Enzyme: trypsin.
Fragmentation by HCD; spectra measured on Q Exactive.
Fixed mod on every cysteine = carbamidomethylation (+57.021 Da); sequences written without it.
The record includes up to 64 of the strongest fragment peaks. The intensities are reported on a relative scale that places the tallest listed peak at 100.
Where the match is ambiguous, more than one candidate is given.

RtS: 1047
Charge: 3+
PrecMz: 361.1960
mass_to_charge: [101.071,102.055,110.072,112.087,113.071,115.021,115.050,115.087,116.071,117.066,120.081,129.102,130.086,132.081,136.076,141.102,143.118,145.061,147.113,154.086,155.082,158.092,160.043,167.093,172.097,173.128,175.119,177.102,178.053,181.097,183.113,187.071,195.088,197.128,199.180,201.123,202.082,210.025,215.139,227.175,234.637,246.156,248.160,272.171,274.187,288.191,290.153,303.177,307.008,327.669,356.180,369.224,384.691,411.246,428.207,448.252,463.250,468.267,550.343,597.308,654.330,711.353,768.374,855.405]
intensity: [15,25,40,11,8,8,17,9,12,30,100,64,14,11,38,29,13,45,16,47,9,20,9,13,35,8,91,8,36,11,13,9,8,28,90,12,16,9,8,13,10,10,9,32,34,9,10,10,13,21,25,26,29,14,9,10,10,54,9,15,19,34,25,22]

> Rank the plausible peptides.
{"IISGGGEGHVR": 0.99}

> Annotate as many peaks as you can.
y1 = 175.119 | a2 = 199.180 | y4 = 468.267 | imm(H) = 110.072 | y7 = 711.353 | y2 = 274.187 | y8^2 = 384.691 | y8 = 768.374 | y7^2 = 356.180 | imm(E) = 102.055 | y9 = 855.405 | y6^2 = 327.669 | y1-NH3 = 158.092 | y6 = 654.330 | int SGG = 202.082 | y5 = 597.308 | y3 = 411.246 | b2 = 227.175 | imm(R-NH3) = 112.087 | y5-H2O^2 = 290.153 | y4^2 = 234.637 | y9^2 = 428.207

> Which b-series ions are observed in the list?
b2.

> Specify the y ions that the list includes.
y1, y2, y3, y4, y5, y6, y7, y8 and y9.

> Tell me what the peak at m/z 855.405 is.
m/z 855.405 represents y9, namely the last 9 residues (SGGGEGHVR), charge 1+.